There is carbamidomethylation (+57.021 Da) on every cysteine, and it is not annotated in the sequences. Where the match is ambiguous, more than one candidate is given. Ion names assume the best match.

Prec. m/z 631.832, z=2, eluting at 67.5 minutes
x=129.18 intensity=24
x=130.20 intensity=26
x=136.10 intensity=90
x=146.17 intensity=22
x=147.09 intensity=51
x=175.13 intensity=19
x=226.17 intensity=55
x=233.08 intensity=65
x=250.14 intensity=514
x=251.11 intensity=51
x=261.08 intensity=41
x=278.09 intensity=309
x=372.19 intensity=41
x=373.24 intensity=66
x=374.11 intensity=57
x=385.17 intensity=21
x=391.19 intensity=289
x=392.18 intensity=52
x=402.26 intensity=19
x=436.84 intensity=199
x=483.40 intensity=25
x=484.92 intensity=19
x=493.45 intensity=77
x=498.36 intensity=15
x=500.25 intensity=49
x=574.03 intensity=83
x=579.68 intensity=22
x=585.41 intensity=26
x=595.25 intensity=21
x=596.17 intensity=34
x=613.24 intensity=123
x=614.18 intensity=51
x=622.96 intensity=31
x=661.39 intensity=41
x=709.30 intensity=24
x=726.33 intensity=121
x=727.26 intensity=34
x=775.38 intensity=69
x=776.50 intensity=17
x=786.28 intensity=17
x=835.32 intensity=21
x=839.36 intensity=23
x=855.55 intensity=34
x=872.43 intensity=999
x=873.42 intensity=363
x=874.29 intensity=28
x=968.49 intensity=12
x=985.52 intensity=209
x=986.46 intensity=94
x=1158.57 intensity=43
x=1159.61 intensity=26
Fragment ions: y7 (872.43); a2 (250.14); y7 isotope (873.42); b2 (278.09); b3 (391.19); y8 (985.52); y7^2+ (436.84); imm(Y) (136.10); y8^2+ (493.45); y6 (775.38); b3 isotope (392.18); y1 (147.09); b2-NH3 (261.08); y5 (661.39); parent-H2O^2+ (622.96); y6 isotope (776.50); y8-NH3 (968.49)
Peptide: NYLPNCQLIK
Match confidence: 99%
Modified residues: only the fixed ones; Chemical formula: C56H91N15O16S; Monoisotopic mass: 1261.6489 Da; Share of listed intensity explained: 71%; Protein match: Paraoxonase (pon3.1, E7FFZ8); Position in protein: 38-47; Taxon: Danio rerio; Measured neutral mass: 1261.649 Da

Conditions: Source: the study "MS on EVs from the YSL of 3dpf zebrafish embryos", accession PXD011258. The sample was prepared from Danio rerio. Conditions of this sample: material: extracellular vesicles. Digestion was done with trypsin. Acquired on LTQ Orbitrap with HCD. Expect fragment mass errors of up to 0.5 m/z.